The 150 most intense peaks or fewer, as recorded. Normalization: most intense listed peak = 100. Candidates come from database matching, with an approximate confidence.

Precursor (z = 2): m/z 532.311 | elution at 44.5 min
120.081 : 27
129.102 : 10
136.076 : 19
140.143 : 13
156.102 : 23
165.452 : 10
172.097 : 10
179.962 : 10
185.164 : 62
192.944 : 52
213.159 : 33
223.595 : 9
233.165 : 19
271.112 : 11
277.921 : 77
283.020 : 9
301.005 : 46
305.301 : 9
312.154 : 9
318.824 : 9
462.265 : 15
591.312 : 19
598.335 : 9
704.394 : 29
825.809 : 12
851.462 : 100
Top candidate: VIFLEK(+72.02)SR (90%)
PTMs: lactylation on K6
Calculated monoisotopic mass: 1062.6073 Da
Explained intensity: 44%
Cleavages seen: 4 of 7
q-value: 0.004
Observed mass: 1062.607 Da
Order not shown by the fragments: V1-I2, K6-R8
Ion assignments:
| m/z | ion |
|---|---|
| 851.462 | y(6) |
| 185.164 | a(2) |
| 213.159 | b(2) |
| 704.394 | y(5) |
| 120.081 | Imm-F |
| 591.312 | y(4) |
| 462.265 | y(3) |

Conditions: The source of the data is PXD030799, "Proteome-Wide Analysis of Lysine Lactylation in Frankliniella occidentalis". organism=Frankliniella sp. BIOUG14947-G11. The sample was digested using trypsin. Acquisition details: instrument Q Exactive HF, fragmentation HCD.